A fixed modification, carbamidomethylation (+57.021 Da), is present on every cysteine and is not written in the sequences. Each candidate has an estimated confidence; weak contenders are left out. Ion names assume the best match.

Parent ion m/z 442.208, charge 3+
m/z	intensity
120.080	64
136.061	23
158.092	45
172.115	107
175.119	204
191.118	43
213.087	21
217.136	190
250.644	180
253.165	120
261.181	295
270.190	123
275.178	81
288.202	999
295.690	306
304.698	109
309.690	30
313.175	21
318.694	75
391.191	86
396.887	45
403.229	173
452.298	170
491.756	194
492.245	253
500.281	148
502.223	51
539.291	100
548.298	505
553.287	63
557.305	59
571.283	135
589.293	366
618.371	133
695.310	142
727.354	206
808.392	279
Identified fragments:
* 175.119 = y1 +R
* 288.202 = y2 +L
* 403.229 = y3 +D
* 500.281 = y4 +P
* 250.644 = y4^2+
* 557.305 = y5 +G
* 158.092 = y1-NH3
* 270.190 = y2-H2O
* 539.291 = y5-H2O
* 491.756 = y9-H3PO4^2+
* 548.298 = y10-H3PO4^2+
* 727.354 = b7-H3PO4
* 217.136 = a2
* 213.087 = int(PD)
Putative IDs:
1. MIRAES(ph)GPDLR - secure, 99%
Chemical formula: C51H90N17O20PS; Backbone bonds with an ion: 5 of 10; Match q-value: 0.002; Source protein: Desmoplakin (DSP, P15924); Residues: 17-27; Observed mass: 1323.602 Da

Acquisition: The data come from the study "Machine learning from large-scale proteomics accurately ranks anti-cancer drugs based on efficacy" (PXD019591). Sample from Homo sapiens. Sample details: material: cancer cell line. The proteins underwent trypsin digestion. Which instrument? Q Exactive Plus.